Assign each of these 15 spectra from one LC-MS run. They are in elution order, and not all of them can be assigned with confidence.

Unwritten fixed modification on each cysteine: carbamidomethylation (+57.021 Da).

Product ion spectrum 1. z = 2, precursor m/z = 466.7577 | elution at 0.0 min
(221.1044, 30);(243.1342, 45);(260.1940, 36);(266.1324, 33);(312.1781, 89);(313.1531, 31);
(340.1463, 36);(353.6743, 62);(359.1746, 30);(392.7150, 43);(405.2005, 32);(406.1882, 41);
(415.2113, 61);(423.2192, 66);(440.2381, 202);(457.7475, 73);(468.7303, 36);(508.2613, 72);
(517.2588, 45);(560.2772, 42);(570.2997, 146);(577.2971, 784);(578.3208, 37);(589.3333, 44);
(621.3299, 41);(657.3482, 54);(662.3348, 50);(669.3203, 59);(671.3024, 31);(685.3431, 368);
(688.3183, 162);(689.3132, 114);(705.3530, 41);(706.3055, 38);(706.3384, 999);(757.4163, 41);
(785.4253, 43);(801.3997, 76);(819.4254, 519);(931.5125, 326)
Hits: {"LLEHQHR": "65%", "LIEHQHR": "15%", "ILEHQHR": "5%"}
These differ only by I and L, which have the same mass.
Ion assignments, taking the likeliest candidate: LE internal (243.1342), y2 (312.1781), y5++ (353.6743), y3 (440.2381), precursor-H2O++ (457.7475), y4-NH3 (560.2772), y4 (577.2971), b5 (621.3299), y5-NH3 (689.3132), y5 (706.3384), y6 (819.4254)

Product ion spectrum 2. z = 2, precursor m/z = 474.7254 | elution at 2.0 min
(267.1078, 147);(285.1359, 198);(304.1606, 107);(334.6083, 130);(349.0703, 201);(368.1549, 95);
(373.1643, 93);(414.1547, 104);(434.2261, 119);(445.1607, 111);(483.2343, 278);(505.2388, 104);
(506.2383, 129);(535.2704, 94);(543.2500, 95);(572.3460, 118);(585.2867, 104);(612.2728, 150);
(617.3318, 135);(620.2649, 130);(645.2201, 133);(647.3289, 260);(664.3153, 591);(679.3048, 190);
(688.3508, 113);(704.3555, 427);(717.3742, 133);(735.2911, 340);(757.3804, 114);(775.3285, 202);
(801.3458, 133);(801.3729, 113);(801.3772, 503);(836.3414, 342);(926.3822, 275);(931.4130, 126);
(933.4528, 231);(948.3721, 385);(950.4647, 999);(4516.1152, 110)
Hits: {"FHETATDK": "90%"}
Modified residues: none
Monoisotopic mass: 947.4349 Da
Mass error: +1.5 ppm
Ion assignments: b2 (285.1359), y4 (434.2261), y5 (535.2704), y6 (664.3153), y7 (801.3729)

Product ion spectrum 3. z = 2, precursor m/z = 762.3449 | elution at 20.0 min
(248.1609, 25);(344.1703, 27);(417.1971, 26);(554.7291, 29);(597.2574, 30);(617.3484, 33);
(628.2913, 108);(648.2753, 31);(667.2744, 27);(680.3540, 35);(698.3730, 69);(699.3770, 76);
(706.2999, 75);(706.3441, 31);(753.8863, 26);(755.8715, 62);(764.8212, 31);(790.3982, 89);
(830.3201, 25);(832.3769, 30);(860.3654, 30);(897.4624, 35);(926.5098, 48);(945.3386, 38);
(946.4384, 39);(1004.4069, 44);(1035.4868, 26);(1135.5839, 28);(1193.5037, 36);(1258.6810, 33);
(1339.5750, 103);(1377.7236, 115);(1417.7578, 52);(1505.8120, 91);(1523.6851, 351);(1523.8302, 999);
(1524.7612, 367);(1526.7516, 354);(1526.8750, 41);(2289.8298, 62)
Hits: {"LAFSTGSACHEDTK": "25%", "IAFSTGSACHEDTK": "25%"}
These differ only by I and L, which have the same mass.
Ion assignments, taking the likeliest candidate: y2 (248.1609), y7 (860.3654), y9 (1004.4069), y12 (1339.5750), precursor (1523.6851)

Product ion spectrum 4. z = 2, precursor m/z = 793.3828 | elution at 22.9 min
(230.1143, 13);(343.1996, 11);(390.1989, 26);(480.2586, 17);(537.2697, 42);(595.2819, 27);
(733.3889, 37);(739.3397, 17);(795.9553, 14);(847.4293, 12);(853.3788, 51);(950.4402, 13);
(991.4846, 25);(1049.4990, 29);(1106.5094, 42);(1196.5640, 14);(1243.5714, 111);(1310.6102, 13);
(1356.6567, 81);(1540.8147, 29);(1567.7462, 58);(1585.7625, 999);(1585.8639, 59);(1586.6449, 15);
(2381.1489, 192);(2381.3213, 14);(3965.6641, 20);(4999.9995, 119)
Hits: {"LAASHDEEQSTNKR": "90%"}
Modified residues: none
Monoisotopic mass: 1584.7492 Da
Mass error: +1.2 ppm
Ion assignments: b4 (343.1996), b5 (480.2586), b6 (595.2819), y6 (733.3889), b8 (853.3788), y8 (991.4846), y9 (1106.5094), y10 (1243.5714), precursor (1585.7625)

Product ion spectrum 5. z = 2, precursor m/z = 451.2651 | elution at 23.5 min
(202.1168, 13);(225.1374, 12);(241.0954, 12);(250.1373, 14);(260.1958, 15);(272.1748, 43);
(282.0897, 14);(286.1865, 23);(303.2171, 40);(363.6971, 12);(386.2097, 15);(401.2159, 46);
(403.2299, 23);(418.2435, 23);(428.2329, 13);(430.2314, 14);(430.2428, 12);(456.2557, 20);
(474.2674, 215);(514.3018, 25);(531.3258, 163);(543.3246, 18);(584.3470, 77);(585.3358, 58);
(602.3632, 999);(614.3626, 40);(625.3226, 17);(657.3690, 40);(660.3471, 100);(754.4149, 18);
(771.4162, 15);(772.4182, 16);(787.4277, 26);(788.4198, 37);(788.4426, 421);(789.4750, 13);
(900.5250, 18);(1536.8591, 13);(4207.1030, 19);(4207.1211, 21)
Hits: {"LWAIDRK": "98%"}
Modified residues: none
Monoisotopic mass: 900.5181 Da
Mass error: -2.8 ppm
Ion assignments: a2 (272.1748), y2-NH3 (286.1865), y2 (303.2171), y6-NH3++ (386.2097), y3-NH3 (401.2159), y3 (418.2435), AIDR internal (456.2557), y4-NH3 (514.3018), y4 (531.3258), y5-H2O (584.3470), y5-NH3 (585.3358), y5 (602.3632), y6-NH3 (771.4162), y6 (788.4426)

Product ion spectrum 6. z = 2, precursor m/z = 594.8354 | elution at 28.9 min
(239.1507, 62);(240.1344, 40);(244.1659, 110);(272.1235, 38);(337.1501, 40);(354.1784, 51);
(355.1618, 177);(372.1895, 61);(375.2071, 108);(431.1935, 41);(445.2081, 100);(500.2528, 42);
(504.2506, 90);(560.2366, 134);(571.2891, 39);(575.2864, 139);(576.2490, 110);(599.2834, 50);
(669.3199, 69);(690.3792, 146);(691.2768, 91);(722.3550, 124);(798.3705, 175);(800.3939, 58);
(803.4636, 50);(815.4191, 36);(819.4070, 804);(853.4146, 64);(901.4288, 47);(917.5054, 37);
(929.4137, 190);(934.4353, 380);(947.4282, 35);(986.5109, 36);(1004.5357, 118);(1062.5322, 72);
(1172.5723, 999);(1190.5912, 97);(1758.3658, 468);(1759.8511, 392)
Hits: {"ALSNITNQVTK": "90%"}
Modified residues: none
Monoisotopic mass: 1187.6510 Da
Mass error: +4.4 ppm
Ion assignments: a3 (244.1659), y6 (690.3792), y7 (803.4636), y8 (917.5054), y9-H2O (986.5109), y9 (1004.5357)

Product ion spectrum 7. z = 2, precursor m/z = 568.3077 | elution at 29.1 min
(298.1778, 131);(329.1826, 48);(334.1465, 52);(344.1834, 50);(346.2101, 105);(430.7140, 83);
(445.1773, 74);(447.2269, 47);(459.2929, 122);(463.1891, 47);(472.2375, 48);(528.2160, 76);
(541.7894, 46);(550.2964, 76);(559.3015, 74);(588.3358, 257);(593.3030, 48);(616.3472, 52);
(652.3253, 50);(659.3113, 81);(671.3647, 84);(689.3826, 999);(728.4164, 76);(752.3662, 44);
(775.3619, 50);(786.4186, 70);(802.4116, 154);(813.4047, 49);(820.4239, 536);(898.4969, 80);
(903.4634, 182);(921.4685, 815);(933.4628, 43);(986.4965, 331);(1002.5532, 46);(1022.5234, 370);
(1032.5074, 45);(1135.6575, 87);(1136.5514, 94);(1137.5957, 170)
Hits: {"LTTMTEIQAK": "99%"}
Modified residues: none
Monoisotopic mass: 1134.5955 Da
Mass error: +4.7 ppm
Ion assignments: b3-H2O (298.1778), y3-NH3 (329.1826), TEI internal (344.1834), y3 (346.2101), b4 (447.2269), y4 (459.2929), TMTE internal (463.1891), TEIQ internal (472.2375), precursor-H2O++ (559.3015), y5 (588.3358), b6-H2O (659.3113), y6 (689.3826), y7-H2O (802.4116), y7 (820.4239), y8-H2O (903.4634), y8 (921.4685), y9 (1022.5234)

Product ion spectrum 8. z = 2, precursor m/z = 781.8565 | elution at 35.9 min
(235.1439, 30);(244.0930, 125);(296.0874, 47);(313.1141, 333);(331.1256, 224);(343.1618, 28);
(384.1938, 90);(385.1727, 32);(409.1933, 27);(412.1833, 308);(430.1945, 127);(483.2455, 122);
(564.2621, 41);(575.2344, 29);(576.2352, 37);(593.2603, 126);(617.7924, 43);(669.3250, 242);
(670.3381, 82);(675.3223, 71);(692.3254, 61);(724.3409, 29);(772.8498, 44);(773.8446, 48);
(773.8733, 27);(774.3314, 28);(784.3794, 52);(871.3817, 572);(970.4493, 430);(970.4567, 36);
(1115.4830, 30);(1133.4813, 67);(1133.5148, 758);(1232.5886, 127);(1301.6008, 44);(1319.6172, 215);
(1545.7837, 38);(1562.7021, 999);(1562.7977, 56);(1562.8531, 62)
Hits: {"DQSVYVSDWGNHR": "99%"}
Modified residues: none
Monoisotopic mass: 1561.6910 Da
Mass error: +4.8 ppm
Ion assignments: b2 (244.0930), b3-H2O (313.1141), b3 (331.1256), y3-NH3 (409.1933), b4-H2O (412.1833), b4 (430.1945), y4 (483.2455), b5-NH3 (576.2352), b5 (593.2603), y5 (669.3250), b6 (692.3254), y12++ (724.3409), precursor-H2O++ (772.8498), y7 (871.3817), y8 (970.4493), y9 (1133.5148), y10 (1232.5886), y11-H2O (1301.6008), y11 (1319.6172), precursor (1562.7021)

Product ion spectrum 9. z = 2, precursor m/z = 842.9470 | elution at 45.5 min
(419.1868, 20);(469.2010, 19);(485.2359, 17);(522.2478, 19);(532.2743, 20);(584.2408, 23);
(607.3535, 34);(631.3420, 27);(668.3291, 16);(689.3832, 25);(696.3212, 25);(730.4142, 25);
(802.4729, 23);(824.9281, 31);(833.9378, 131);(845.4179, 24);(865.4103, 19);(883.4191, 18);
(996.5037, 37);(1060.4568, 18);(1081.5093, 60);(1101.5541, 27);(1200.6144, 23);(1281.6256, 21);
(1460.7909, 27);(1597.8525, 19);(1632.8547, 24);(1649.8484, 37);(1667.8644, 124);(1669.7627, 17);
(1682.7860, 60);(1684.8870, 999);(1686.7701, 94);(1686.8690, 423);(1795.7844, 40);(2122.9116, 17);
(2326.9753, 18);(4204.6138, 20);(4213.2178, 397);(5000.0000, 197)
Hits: {"SHGTSGGISVISEVNLK": "85%"}
Modified residues: none
Monoisotopic mass: 1683.8792 Da
Mass error: +0.2 ppm
Ion assignments: b7 (584.2408), y6 (689.3832), y7 (802.4729), precursor-H2O++ (833.9378), b10-H2O (865.4103), b10 (883.4191), b11 (996.5037), y15 (1460.7909), y16 (1597.8525), precursor (1684.8870)

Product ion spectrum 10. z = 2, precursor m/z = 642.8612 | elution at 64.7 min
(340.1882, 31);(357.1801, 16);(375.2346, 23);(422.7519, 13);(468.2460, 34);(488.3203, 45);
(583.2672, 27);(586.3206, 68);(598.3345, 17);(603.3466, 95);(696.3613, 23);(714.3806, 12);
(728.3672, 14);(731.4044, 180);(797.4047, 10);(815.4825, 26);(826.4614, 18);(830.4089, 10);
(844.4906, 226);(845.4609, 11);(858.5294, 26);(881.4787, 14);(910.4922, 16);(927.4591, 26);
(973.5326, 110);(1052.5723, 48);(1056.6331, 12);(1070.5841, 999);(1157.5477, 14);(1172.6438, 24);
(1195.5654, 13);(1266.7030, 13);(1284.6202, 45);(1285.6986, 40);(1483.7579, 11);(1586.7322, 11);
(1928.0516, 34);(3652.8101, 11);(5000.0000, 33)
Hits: {"ITPELQDILSR": "99%"}
Modified residues: none
Monoisotopic mass: 1283.7085 Da
Mass error: -0.5 ppm
Ion assignments: PEL internal (340.1882), LQD internal (357.1801), y3 (375.2346), y7++ (422.7519), PELQ internal (468.2460), y4 (488.3203), y10++ (586.3206), y5 (603.3466), PELQDI internal (696.3613), y6-NH3 (714.3806), y6 (731.4044), b7 (797.4047), y7 (844.4906), b8 (910.4922), y8 (973.5326), y9-H2O (1052.5723), y9 (1070.5841)

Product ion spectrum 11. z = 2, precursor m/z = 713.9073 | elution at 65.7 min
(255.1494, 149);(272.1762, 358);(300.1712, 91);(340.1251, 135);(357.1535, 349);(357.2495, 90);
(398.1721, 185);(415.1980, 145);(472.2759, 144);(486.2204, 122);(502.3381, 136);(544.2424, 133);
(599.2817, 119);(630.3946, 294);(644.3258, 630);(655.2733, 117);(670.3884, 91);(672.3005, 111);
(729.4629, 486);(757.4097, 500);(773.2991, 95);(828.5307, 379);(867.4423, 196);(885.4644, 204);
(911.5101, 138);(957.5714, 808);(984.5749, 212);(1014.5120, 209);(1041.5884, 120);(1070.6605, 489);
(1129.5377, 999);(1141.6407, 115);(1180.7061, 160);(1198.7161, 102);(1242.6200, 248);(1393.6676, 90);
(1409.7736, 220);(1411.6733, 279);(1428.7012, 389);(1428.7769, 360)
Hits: {"NNQIEVVQTLLR": "99%"}
Modified residues: none
Monoisotopic mass: 1425.7940 Da
Mass error: +4.3 ppm
Ion assignments: b3-NH3 (340.1251), b3 (357.1535), y4 (502.3381), b5 (599.2817), y5 (630.3946), y6 (729.4629), y7 (828.5307), y8 (957.5714), y9 (1070.6605), y10-H2O (1180.7061), y10 (1198.7161)

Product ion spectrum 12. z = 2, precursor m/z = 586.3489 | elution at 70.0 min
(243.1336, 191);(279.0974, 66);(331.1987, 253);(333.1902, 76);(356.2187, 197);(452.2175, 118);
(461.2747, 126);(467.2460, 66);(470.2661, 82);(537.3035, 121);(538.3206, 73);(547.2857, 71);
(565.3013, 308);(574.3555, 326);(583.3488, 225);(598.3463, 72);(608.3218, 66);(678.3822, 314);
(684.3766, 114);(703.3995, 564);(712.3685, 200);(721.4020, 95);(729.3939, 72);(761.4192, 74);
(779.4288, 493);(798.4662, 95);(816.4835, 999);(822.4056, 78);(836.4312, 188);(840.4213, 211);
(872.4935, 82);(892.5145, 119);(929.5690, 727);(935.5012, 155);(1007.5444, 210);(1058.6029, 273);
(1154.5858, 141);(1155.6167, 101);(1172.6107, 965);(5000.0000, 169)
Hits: {"LEILELNISK": "98%"}
Modified residues: none
Monoisotopic mass: 1170.6860 Da
Mass error: -2.3 ppm
Ion assignments: b2 (243.1336), b3 (356.2187), y4 (461.2747), y5 (574.3555), b5 (598.3463), y6 (703.3995), y7-H2O (798.4662), y7 (816.4835), y8 (929.5690), y9 (1058.6029)

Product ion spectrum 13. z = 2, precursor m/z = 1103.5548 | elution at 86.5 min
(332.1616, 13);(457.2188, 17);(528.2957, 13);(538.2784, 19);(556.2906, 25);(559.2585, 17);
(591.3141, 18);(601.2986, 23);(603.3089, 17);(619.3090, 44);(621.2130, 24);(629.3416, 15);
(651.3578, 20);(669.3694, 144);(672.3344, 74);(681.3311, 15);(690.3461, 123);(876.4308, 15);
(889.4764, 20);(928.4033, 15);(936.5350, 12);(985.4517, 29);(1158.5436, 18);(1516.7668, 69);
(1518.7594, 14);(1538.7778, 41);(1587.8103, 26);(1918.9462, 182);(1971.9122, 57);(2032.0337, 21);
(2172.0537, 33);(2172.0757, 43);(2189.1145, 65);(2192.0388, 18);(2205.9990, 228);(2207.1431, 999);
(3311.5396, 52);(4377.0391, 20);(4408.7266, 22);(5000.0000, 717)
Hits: {"SSLPAYAPDTSNIGLWNIMR": "90%"}
Modified residues: none
Monoisotopic mass: 2205.0888 Da
Mass error: +2.8 ppm
Ion assignments: a6 (591.3141), b6-H2O (601.2986), b6 (619.3090), b7-H2O (672.3344), b7 (690.3461), y7 (889.4764), b10-H2O (985.4517), y13 (1516.7668), y14 (1587.8103), y17 (1918.9462), y18 (2032.0337)

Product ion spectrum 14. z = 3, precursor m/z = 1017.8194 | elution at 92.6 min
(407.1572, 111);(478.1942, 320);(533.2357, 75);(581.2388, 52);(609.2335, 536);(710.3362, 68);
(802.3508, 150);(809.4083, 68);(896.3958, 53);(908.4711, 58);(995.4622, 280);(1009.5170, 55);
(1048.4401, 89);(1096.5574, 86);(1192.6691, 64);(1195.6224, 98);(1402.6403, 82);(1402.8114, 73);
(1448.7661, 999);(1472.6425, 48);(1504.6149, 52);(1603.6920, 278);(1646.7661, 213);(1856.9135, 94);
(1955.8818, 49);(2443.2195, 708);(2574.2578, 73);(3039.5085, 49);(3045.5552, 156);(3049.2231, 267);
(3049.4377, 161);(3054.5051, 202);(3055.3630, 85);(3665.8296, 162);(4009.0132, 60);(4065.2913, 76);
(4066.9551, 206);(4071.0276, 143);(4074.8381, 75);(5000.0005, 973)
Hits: {"DYQAMPGGDLPNMNVPGVVSTVVTDSP(ox)FK": "70%"}
Ion assignments: b3 (407.1572), b4 (478.1942), a5 (581.2388), b5 (609.2335), y6 (710.3362), y7 (809.4083), y8 (908.4711), y9 (1009.5170), b10 (1048.4401), y10 (1096.5574), y11 (1195.6224), y14 (1448.7661), b14 (1504.6149), b15 (1603.6920), y24 (2443.2195), y25 (2574.2578)

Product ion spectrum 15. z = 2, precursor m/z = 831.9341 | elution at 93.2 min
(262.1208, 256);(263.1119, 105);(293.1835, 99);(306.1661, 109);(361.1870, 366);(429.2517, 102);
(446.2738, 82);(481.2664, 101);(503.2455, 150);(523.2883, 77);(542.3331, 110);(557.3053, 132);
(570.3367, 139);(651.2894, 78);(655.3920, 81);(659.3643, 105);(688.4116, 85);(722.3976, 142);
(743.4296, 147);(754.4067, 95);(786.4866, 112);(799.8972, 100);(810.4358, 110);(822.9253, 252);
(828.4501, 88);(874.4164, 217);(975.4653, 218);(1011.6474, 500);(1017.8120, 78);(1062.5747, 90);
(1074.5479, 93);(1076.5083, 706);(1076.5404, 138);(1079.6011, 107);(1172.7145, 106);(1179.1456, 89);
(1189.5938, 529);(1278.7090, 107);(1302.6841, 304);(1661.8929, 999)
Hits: {"FNVLLTTYEYIMR": "95%"}
Modified residues: none
Monoisotopic mass: 1661.8487 Da
Mass error: +3.0 ppm
Ion assignments: b2 (262.1208), b3 (361.1870), b5-NH3 (570.3367), b6 (688.4116), precursor-H2O++ (822.9253), y6 (874.4164), y7 (975.4653), y8 (1076.5083), y9 (1189.5938), y10 (1302.6841)

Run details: The sample material stems from Adineta vaga. Sample conditions: material: whole animal soluble protein extract. The digest was prepared with trypsin. The mass spectrometer used for acquisition was timsTOF Pro.